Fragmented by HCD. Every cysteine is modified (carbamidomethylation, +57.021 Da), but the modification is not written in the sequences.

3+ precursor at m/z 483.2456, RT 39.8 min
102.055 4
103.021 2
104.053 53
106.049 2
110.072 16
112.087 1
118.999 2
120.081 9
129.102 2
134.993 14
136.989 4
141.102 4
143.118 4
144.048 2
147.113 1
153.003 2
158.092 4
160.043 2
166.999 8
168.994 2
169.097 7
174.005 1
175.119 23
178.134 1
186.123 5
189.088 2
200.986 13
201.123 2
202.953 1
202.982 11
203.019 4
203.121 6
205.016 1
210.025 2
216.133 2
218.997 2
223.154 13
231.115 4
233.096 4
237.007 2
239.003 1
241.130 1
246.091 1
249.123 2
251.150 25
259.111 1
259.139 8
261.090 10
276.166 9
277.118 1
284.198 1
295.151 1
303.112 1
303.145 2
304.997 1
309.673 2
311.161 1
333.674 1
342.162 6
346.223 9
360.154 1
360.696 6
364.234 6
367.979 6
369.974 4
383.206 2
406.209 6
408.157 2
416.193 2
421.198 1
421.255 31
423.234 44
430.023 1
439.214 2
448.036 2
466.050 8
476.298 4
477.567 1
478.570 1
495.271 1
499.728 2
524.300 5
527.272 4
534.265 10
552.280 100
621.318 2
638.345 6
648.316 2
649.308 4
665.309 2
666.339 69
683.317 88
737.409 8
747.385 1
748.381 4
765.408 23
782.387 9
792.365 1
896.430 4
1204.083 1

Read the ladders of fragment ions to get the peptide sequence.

Neutral mass 1446.715 Da (precursor m/z 483.2456, 3+).

From a start of water plus a proton (19.018), the y ions read from the C-terminal end:
y1 175.119: +156.101 = R
y2 276.166: +101.047 = T
y3 423.234: +147.068 = F
y4 552.280: +129.046 = E
y5 683.317: +131.037 = M
y6 782.387: +99.070 = V
y7 896.430: +114.043 = N
Final y -> MH+: 551.29 = an unassigned stretch

b ladder from the N-terminus, baseline proton = 1.007:
b2 251.150: +250.143 = a gap that could be H + L/I
b3 364.234: +113.084 = L/I
b4 421.255: +57.021 = G
b6 666.339: +245.084 = a gap that could be M + N
b7 765.408: +99.069 = V

Between the cleavages of b 421.255 and y 896.430, by the precursor mass: 131.04 = M

Reading, N- to C-terminus: [250.143 Da]LGMNVMEFTR (unresolved stretches are given as masses). Any L could be I.

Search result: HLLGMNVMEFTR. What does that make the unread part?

HL accounts for the 250.143 gap (calc. 250.143).
Calculated mass 1446.711 Da; observed 1446.715 Da.

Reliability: confident
Peak labels: 102.06 = imm(E), 104.05 = imm(M), 110.07 = imm(H), 112.09 = imm(R-NH3), 120.08 = imm(F), 158.09 = y1-NH3, 175.12 = y1, 203.12 = internal VM-CO, 223.15 = a2, 231.12 = internal VM, 233.10 = internal ME-CO, 246.09 = internal MN, 249.12 = internal FT, 251.15 = b2, 259.14 = y2-NH3, 261.09 = internal ME, 276.17 = y2, 277.12 = internal EF, 284.20 = internal LLG, 303.11 = internal GMN, 333.67 = b6 2+, 342.16 = y5 2+, 346.22 = b3-H2O, 364.23 = b3, 383.21 = b7 2+, 406.21 = y3-NH3, 408.16 = internal MEF, 416.19 = internal LGMN, 421.26 = b4, 423.23 = y3, 477.57 = precursor-NH3 3+, 534.27 = y4-H2O, 552.28 = y4, 638.35 = a6, 649.31 = b6-NH3, 665.31 = y5-H2O, 666.34 = b6, 683.32 = y5, 737.41 = a7, 748.38 = b7-NH3, 765.41 = b7, 782.39 = y6, 896.43 = y7